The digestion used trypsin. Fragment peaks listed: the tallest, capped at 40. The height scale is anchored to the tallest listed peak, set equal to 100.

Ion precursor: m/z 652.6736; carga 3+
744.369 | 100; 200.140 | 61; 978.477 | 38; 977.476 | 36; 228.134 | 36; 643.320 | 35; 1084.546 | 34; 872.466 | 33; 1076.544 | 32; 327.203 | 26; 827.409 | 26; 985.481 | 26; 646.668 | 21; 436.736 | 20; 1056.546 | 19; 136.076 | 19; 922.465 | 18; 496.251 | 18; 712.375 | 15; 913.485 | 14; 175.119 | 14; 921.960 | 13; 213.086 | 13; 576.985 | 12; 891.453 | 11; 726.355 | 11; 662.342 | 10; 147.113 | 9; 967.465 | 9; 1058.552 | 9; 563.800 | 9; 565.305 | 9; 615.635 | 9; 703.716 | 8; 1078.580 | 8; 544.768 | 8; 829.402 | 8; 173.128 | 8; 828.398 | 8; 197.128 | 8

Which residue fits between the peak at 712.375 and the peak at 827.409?
Subtraction gives 115.034, which matches the residue mass of aspartate (D) (115.027).

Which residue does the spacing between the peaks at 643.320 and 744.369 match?
Spacing 101.049 -> threonine (T), residue mass 101.048.

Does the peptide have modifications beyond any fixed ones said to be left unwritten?
No modification to report.

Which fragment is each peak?
175.119: y1 +R, 496.251: y4 +TGY, 643.320: y5 +F, 744.369: y6 +T, 872.466: y7 +K, 436.736: y7 2+, 565.305: y10 2+ +GTV, 921.960: y16 2+, 712.375: b6, 827.409: b7 +D, 985.481: b9 +GT, 1084.546: b10 +V, 891.453: b16 2+, 726.355: y6-H2O, 967.465: b9-H2O, 1056.546: a10, 646.668: precursor-H2O 3+, 197.128: internal PV, 136.076: Y immonium, 922.465: y16 2+ 13C

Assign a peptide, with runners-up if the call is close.
IPVRMDDGTVKTFTGYR (0.99)

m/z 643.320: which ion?
m/z 643.320 is due to y5, that is, the last 5 residues (FTGYR), charge 1+.

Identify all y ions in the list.
y1, y4, y5, y6, y7, y10 and y16.

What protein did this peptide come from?
NAD-specific glutamate dehydrogenase (gluD, Q99VD0), residues 43 to 59.